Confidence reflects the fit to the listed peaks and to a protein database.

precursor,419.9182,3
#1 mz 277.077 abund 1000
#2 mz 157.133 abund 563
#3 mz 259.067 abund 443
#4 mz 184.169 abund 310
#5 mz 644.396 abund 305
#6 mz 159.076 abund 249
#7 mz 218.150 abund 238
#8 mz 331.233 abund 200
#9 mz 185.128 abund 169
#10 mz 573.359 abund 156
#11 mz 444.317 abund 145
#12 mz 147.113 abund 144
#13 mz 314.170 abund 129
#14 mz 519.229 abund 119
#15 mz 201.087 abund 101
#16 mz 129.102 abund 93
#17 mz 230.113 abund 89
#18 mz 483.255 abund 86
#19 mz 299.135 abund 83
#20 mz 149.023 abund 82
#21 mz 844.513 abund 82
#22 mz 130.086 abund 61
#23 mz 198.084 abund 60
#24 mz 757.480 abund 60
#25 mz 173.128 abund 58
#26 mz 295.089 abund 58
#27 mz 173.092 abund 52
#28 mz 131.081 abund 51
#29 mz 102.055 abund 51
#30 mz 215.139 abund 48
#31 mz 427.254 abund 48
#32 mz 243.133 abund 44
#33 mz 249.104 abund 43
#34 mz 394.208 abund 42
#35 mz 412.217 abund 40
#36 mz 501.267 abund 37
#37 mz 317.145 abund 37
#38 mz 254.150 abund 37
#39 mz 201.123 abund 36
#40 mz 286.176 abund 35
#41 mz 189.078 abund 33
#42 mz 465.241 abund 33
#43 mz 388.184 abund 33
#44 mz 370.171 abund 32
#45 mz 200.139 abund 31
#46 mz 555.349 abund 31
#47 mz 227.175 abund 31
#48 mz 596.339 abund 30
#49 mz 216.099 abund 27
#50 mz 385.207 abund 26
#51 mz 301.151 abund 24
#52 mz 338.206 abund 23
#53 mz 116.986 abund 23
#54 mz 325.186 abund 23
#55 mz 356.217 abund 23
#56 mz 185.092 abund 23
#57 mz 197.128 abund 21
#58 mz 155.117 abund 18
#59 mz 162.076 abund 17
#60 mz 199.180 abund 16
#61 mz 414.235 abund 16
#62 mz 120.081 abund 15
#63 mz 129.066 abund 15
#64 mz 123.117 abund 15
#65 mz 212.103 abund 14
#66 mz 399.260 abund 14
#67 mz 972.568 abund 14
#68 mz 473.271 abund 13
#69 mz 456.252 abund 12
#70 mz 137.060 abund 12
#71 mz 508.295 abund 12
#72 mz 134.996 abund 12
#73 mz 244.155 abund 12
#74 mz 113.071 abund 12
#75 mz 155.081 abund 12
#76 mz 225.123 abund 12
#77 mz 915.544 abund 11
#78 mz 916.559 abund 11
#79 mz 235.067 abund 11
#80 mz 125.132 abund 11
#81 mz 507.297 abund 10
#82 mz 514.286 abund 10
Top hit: AITGASLAEILAK
Confidence in the match: confident, 99%
Error: -1.0 ppm | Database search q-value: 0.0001 | Protein match: Large ribosomal subunit protein eL24 (rpl24, Q8JGR4) | Position in protein: 81-93 | Taxon: Danio rerio | Observed mass: 1256.733 Da
Fragment matches:
102.055	imm E
129.102	y1-H2O+
130.086	y1-NH3+
147.113	y1+
157.133	a2+
185.128	b2+
200.139	y2-H2O+
201.123	y2-NH3+
212.103	internal-TGA-H2O
216.099	internal-GAS
218.150	y2+
230.113	internal-TGA
286.176	b3+
314.170	internal-LAE
317.145	internal-TGAS
325.186	b4-H2O+
331.233	y3+
338.206	internal-EIL-H2O
356.217	internal-EIL
414.235	b5+
427.254	internal-LAEI
444.317	y4+
473.271	a6+
483.255	b6-H2O+
501.267	b6+
555.349	y5-H2O+
573.359	y5+
596.339	b7-H2O+
644.396	y6+
757.480	y7+
844.513	y8+
915.544	y9+
972.568	y10+

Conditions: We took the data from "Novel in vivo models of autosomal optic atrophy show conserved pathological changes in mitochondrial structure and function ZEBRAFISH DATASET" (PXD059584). The sample is from Danio rerio. 25 larval heads lysed in LYSE buffer with beads and sonication; iST kit (PreOmics) digestion; C18 nano-LC (Ultimate 3000 RSLCnano) on Q Exactive, HCD; MaxQuant label-free quantification. Recorded for this sample: material: larval heads. Proteins were cut into peptides with trypsin. Spectra were acquired on Q Exactive. Note that fragments of known charge are reported as if singly charged.